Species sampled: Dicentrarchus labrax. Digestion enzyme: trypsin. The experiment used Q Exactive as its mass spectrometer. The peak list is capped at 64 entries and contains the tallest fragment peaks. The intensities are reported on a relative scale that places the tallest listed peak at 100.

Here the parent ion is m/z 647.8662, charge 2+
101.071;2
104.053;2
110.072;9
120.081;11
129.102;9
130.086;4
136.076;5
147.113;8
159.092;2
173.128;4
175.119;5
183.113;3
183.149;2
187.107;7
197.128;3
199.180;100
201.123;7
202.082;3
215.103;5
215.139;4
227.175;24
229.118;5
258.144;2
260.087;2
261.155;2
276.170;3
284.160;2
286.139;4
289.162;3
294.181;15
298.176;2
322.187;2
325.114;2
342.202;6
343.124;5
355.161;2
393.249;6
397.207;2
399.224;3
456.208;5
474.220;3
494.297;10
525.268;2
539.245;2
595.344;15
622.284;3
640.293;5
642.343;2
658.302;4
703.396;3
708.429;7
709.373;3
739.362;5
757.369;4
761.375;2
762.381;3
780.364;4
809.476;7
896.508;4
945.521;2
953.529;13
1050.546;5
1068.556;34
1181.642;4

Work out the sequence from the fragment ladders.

The 2+ precursor ion, m/z 647.8662, has neutral mass 1293.718 Da.

y ladder from the C-terminus, baseline water + proton = 19.018:
y1 147.113: +128.095 = K
y2 294.181: +147.068 = F
y3 393.249: +99.068 = V
y4 494.297: +101.048 = T
y5 595.344: +101.047 = T
y6 708.429: +113.085 = L/I
y7 809.476: +101.047 = T
y8 896.508: +87.032 = S
y9 953.529: +57.021 = G
y10 1068.556: +115.027 = D
y11 1181.642: +113.086 = L/I
What remains between the final y ion and the whole peptide (MH+)? 113.08 = L/I

Stepping through the b ions from the N-terminus, beginning from a proton (1.007):
b2 227.175: +226.168 = perhaps L/I + L/I
b3 342.202: +115.027 = D
b4 399.224: +57.022 = G

Peptide match LLDGSTITTVFK; calc. mass 1293.718 Da. The steps do not tell L from I, so the letters chosen there are not shown by the ladders.

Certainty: 0.99
Peak annotations: {"immonium F": 120.081, "y1-H2O": 129.102, "y1-NH3": 130.086, "y1": 147.113, "internal TV-CO": 173.128, "internal TV-H2O": 183.113, "internal TI-H2O": 197.128, "a2": 199.180, "internal TV": 201.123, "internal TI": 215.139, "b2": 227.175, "internal LD": 229.118, "internal DGS": 260.087, "y2-H2O": 276.170, "internal LDG": 286.139, "y2": 294.181, "b3": 342.202, "y3": 393.249, "b4": 399.224, "y4": 494.297, "y5": 595.344, "y6": 708.429, "y7": 809.476, "y8": 896.508, "y9": 953.529, "y10-H2O": 1050.546, "y10": 1068.556, "y11": 1181.642}